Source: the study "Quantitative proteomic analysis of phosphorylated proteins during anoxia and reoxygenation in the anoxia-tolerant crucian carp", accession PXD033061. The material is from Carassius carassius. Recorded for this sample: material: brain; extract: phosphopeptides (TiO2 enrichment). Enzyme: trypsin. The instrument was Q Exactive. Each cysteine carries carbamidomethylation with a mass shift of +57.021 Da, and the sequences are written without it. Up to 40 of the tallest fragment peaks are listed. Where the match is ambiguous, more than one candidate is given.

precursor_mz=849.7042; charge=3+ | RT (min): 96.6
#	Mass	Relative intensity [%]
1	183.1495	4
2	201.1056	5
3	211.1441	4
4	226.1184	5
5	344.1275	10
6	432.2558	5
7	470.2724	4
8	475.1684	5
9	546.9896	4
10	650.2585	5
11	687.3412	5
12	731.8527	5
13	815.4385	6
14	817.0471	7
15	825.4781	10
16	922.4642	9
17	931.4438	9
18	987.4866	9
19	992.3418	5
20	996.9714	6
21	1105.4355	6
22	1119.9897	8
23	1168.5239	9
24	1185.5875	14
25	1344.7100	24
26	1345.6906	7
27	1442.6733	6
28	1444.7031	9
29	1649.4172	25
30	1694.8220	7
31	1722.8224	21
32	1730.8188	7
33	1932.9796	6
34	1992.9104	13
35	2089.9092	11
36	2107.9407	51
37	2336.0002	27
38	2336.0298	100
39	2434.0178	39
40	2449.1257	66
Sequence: IPMDMMEQEPFLGDKAS[Phospho]DREK (very high, 99%)
Modified residues: phosphorylation on S17
Cleavages seen: 4 of 20
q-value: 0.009
Neutral mass: 2546.091 Da
Order not fixed by the main ion series: M3-E9, P10-D18, R19-K21
Fragment ions:
183.1495,a2
211.1441,b2
344.1275,internal PMD
432.2558,y3
475.1684,internal PMDM
687.3412,y6-H3PO4
815.4385,y7-H3PO4
817.0471,p-H3PO4+++
931.4438,y16-H3PO4++
987.4866,y9-H3PO4
996.9714,y17-H3PO4++
1105.4355,b9
1119.9897,y19-H3PO4++
1168.5239,y20-H3PO4++
1442.6733,y12
1730.8188,y15-H3PO4
1992.9104,y17-H3PO4
2107.9407,y18-H3PO4
2336.0298,y20-H3PO4
2434.0178,y20